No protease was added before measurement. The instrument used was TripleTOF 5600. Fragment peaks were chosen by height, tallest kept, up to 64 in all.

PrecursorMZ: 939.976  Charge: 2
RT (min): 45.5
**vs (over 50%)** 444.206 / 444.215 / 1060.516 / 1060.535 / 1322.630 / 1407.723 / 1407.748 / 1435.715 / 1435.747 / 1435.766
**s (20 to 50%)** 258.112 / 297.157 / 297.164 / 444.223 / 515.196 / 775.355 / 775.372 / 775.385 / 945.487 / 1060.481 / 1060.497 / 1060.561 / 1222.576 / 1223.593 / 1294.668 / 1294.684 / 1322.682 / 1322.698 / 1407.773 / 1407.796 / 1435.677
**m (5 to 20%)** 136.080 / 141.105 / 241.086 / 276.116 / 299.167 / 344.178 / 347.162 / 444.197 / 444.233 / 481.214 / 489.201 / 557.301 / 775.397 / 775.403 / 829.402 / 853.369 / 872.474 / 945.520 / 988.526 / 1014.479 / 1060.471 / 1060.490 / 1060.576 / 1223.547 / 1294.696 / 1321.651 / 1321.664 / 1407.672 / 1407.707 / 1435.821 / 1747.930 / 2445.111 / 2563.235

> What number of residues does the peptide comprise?
Number of residues: 16.

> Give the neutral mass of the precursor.
It comes to 1877.937 Da, via (m/z − 1.00728) × 2.

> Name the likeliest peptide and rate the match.
GFRIWDVADYVIPAQE (prob. 99%)

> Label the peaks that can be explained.
- y2-H2O, 258.112
- y2, 276.116
- internal PAQ, 297.157
- b3-NH3, 344.178
- y3, 347.162
- y4, 444.206
- y5, 557.301
- b6, 775.385
- y14-NH3^2+, 829.402
- b8, 945.487
- b9, 1060.516
- b10, 1223.593
- b11, 1322.630
- b12, 1435.747

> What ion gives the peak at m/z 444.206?
m/z 444.206 corresponds to y4, i.e. the last 4 residues (PAQE), charge 1+.

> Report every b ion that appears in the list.
b6, b8, b9, b10, b11 and b12.

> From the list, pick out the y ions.
y2, y3, y4 and y5.

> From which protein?
P2X purinoceptor 4 (P2RX4, Q99571), residues 80 to 95.